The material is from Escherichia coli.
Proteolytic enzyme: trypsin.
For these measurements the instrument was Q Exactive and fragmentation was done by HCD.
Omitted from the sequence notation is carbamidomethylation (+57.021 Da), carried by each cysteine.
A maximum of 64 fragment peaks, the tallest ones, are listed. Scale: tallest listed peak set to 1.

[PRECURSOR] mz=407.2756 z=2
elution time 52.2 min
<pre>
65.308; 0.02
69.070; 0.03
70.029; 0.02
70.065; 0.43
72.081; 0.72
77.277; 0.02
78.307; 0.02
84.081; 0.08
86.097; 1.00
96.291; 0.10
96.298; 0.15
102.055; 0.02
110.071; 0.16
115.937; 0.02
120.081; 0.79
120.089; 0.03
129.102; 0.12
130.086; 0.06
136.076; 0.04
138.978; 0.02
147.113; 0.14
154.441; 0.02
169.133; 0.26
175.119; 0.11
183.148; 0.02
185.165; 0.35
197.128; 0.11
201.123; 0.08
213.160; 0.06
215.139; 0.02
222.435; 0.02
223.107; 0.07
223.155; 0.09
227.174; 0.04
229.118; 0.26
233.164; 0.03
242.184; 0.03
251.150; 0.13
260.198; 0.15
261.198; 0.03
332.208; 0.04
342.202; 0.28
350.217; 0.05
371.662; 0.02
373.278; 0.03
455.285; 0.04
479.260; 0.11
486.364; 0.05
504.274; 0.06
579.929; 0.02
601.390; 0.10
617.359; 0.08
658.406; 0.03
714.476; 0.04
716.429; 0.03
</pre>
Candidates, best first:
1) VIDLLIK: about even, 50%
2) VLDIIIK: about even, 50%
Leucine and isoleucine cannot be told apart here.
Neutral mass: 812.537 Da
Assigned peaks, assuming the first: 72.081 = imm V; 84.081 = imm K-NH3; 86.097 = imm L/I; 129.102 = y1-H2O; 130.086 = y1-NH3; 147.113 = y1; 185.165 = a2; 213.160 = b2; 242.184 = y2-H2O; 260.198 = y2; 342.202 = internal IDL; 373.278 = y3; 455.285 = internal IDLL; 486.364 = y4; 601.390 = y5; 714.476 = y6